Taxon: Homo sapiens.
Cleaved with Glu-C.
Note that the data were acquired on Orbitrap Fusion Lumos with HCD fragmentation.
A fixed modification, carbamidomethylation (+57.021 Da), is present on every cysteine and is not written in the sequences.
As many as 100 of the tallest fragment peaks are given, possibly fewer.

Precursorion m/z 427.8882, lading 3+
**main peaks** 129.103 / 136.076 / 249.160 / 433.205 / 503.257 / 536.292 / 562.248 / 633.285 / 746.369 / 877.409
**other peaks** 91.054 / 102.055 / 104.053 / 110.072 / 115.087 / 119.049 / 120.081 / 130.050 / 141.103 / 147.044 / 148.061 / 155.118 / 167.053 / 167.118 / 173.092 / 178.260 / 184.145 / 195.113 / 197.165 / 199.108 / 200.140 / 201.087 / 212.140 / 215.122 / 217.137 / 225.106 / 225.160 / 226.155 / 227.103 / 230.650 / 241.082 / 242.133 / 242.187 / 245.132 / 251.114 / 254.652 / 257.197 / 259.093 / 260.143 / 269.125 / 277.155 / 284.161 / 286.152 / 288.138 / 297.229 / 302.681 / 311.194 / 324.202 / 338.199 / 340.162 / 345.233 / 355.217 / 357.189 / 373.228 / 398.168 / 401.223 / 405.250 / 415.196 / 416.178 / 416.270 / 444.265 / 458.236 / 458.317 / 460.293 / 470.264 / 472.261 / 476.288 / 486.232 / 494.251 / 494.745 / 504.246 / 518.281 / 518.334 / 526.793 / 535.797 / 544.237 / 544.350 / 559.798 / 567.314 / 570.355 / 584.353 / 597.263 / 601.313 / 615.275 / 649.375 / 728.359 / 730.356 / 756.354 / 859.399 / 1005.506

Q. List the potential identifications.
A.
#1 YLKMLAEREE	0.99

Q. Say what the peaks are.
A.
  136.076 imm(Y)
  633.285 y5
  877.409 y7
  562.248 y4
  746.369 y6
  249.160 a2
  433.205 y3
  536.292 b4
  503.257 y8²⁺
  242.187 internal LK
  544.237 y4-H2O
  373.228 internal LKM
  277.155 b2
  405.250 b3
  859.399 y7-H2O
  148.061 y1
  416.178 y3-NH3
  518.281 b4-H2O
  102.055 imm(E)
  649.375 b5
  104.053 imm(M)
  259.093 y2-H2O
  615.275 y5-H2O
  728.359 y6-H2O
  494.745 y8-NH3²⁺
  130.050 y1-H2O
  217.137 internal ML-CO
  357.189 internal AER
  559.798 y9²⁺
  415.196 y3-H2O
  286.152 internal ER
  486.232 internal AERE
  260.143 internal KM
  173.092 internal AE-CO
  201.087 internal AE
  494.251 y8-H2O²⁺
  1005.506 y8
  245.132 internal ML
  444.265 internal KMLA

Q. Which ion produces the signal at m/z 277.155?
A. Ion b2 is the peak at m/z 277.155: the first 2 residues (YL), charge 1+.